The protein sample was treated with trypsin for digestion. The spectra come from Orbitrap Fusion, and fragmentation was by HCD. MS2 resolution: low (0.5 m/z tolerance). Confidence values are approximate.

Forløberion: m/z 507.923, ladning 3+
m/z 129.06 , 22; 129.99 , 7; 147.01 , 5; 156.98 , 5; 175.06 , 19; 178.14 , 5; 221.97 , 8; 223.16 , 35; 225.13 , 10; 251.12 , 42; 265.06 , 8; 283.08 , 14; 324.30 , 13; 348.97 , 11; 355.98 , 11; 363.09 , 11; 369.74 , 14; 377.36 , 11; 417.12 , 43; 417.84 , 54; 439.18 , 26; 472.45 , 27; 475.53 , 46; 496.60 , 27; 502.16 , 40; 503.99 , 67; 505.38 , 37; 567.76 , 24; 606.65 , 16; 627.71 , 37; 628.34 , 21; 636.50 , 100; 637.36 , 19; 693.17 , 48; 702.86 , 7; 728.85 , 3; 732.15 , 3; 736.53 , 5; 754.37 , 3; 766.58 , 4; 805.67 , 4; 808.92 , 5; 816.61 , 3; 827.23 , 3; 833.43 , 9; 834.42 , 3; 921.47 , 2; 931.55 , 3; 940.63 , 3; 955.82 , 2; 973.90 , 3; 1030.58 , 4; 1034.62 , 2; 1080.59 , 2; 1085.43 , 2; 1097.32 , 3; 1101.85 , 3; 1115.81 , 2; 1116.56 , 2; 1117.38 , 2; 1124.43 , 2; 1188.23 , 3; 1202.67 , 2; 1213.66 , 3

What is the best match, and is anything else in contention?
HLHSVDHNHNRR (high, 99%)

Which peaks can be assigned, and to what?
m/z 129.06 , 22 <none>; 129.99 , 7 <none>; 147.01 , 5 <none>; 156.98 , 5 <none>; 175.06 , 19 <y1>; 178.14 , 5 <none>; 221.97 , 8 <none>; 223.16 , 35 <a2>; 225.13 , 10 <none>; 251.12 , 42 <b2>; 265.06 , 8 <none>; 283.08 , 14 <none>; 324.30 , 13 <none>; 348.97 , 11 <y5^2>; 355.98 , 11 <none>; 363.09 , 11 <none>; 369.74 , 14 <none>; 377.36 , 11 <none>; 417.12 , 43 <y6^2>; 417.84 , 54 <none>; 439.18 , 26 <none>; 472.45 , 27 <none>; 475.53 , 46 <none>; 496.60 , 27 <none>; 502.16 , 40 <parent-H2O^3>; 503.99 , 67 <none>; 505.38 , 37 <none>; 567.76 , 24 <y9^2>; 606.65 , 16 <none>; 627.71 , 37 <none>; 628.34 , 21 <none>; 636.50 , 100 <y10^2>; 637.36 , 19 <none>; 693.17 , 48 <y11^2>; 702.86 , 7 <none>; 728.85 , 3 <none>; 732.15 , 3 <none>; 736.53 , 5 <none>; 754.37 , 3 <none>; 766.58 , 4 <none>; 805.67 , 4 <none>; 808.92 , 5 <none>; 816.61 , 3 <none>; 827.23 , 3 <none>; 833.43 , 9 <y6>; 834.42 , 3 <y6 M+1>; 921.47 , 2 <none>; 931.55 , 3 <none>; 940.63 , 3 <b8>; 955.82 , 2 <none>; 973.90 , 3 <none>; 1030.58 , 4 <none>; 1034.62 , 2 <none>; 1080.59 , 2 <none>; 1085.43 , 2 <none>; 1097.32 , 3 <none>; 1101.85 , 3 <none>; 1115.81 , 2 <none>; 1116.56 , 2 <y9-H2O>; 1117.38 , 2 <y9-H2O M+1>; 1124.43 , 2 <none>; 1188.23 , 3 <none>; 1202.67 , 2 <none>; 1213.66 , 3 <none>

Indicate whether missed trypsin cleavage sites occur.
The sequence shows 1: after R11.

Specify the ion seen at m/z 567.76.
m/z 567.76 = y9^2; the last 9 residues (SVDHNHNRR), charge 2+.

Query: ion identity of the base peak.
The peak at m/z 636.50 is y10^2: the last 10 residues (HSVDHNHNRR), charge 2+.